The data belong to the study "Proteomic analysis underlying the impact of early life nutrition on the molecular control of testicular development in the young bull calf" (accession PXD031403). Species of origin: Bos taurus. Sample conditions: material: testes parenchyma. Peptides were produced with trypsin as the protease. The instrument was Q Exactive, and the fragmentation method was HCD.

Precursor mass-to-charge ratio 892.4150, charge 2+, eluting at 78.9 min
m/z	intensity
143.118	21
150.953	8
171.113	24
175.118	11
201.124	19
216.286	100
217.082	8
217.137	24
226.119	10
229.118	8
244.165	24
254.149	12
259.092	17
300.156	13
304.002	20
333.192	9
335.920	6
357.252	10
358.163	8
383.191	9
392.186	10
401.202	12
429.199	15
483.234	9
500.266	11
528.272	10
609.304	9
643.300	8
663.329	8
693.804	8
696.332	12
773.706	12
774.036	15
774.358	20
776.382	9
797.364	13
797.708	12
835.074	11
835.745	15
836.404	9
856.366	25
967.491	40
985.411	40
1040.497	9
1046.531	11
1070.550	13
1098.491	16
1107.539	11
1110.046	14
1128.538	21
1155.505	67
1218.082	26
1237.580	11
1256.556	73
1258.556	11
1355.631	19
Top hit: GLEEVTGLEC(cam)SFESAR
Confidence in the match: 0.99
Mods: carbamidomethylation on C10 | Calculated monoisotopic mass: 1782.8094 Da | Intensity explained: 39% | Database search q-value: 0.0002 | Order not shown by the fragments: G1-L2, F12-E13, S14-A15
Assignments:
175.118 y_1
333.192 y_3
609.304 y_5
696.332 y_6
856.366 y_7
985.411 y_8
1098.491 y_9
1155.505 y_10
1256.556 y_11
1355.631 y_12
171.113 b_2
300.156 b_3
429.199 b_4
528.272 b_5
143.118 a_2
401.202 a_4
358.163 int EEV